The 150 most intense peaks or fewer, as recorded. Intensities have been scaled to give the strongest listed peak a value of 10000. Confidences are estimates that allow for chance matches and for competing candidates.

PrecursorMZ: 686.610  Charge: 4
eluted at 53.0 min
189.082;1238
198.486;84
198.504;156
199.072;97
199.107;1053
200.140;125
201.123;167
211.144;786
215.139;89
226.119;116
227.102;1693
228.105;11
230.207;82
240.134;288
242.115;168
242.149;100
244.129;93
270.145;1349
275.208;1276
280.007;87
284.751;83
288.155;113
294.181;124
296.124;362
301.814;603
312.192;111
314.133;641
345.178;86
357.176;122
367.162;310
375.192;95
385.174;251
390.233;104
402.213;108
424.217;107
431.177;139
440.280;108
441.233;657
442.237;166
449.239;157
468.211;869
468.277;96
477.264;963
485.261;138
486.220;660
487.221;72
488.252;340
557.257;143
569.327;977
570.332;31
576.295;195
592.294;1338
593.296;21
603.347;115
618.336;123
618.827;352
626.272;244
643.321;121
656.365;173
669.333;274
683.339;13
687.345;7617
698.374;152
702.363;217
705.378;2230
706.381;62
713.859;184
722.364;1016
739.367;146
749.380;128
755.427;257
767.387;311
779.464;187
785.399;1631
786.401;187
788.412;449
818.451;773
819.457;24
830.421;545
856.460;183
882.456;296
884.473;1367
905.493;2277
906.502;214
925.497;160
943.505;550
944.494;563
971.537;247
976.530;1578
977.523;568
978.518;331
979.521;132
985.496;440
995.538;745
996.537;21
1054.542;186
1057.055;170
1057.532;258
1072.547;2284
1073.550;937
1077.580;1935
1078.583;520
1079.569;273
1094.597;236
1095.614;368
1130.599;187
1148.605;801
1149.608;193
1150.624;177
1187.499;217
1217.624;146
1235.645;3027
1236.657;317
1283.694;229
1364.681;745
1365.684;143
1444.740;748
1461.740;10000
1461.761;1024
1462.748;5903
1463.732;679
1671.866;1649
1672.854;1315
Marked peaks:
- y2 +KK, 275.208
- y3 +D, 390.233
- y4 +S, 477.264
- y5 +D, 592.294
- y6 +L, 705.378
- y7 +I, 818.451
- y8 +S, 905.493
- y9 +A, 976.530
- y10 +T, 1077.580
- y11 +A, 1148.605
- y12 +S, 1235.645
- y12 2+, 618.336
- y13 +E, 1364.681
- y14 +P, 1461.740
- y16 +PL, 1671.866
- b3 +STV, 288.155
- b4 +S, 375.192
- b8, 830.421
- b9 +L, 943.505
- b10 +E, 1072.547
- y11-H2O, 1130.599
- y12-H2O, 1217.624
- y14-H2O 2+, 722.364
- b3-H2O, 270.145
- b4-H2O, 357.176
- b5-H2O, 486.220
- b9-H2O, 925.497
- b10-H2O, 1054.542
- b11-H2O 2+, 576.295
- internal PT, 199.107
- internal TV, 201.123
- internal PL, 211.144
- internal TL, 215.139
- internal EP, 227.102
- internal DK, 244.129
- internal PTL-H2O, 294.181
- internal PES-H2O, 296.124
- internal PTL, 312.192
- internal PES, 314.133
- internal SEK, 345.178
- internal PESA, 385.174
- internal LDSD, 431.177
- internal PTLE, 441.233
- internal PESATA, 557.257
- internal EP isotope, 228.105
- internal PTLE isotope, 442.237
- b5-H2O isotope, 487.221
- y5 isotope, 593.296
- y6 isotope, 706.381
- y7 isotope, 819.457
- y8 isotope, 906.502
- b10 isotope, 1073.550
- y10 isotope, 1078.583
- y11 isotope, 1149.608
- y12 isotope, 1236.657
- y13 isotope, 1365.684
- y14 isotope, 1462.748
Putative peptide: STVSEKPTLEPLPESATASILDSDKK, probability 0.99
Molecular formula: C118H199N29O45 | Theoretical neutral mass: 2742.4175 Da | Explained intensity: 63% | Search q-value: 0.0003 | From protein: UDP-N-acetylglucosamine diphosphorylase (SMACR_12608, A0A8S9A7S6) | Position in protein: 67-92 | Neutral mass: 2742.411 Da

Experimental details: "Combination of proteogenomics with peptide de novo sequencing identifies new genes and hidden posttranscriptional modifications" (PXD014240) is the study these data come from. The origin of the sample is Sordaria macrospora. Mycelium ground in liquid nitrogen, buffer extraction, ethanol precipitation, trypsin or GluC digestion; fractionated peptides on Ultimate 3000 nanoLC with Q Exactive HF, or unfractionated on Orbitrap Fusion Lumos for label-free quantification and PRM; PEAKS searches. Recorded for this sample: strain: R19027 (wild type); genotype: wild type; genome: PRJNA391581; material: mycelium; time: 7 days; medium: BMM liquid medium; method: trypsin digestion, pH 8. The digesting enzyme was trypsin.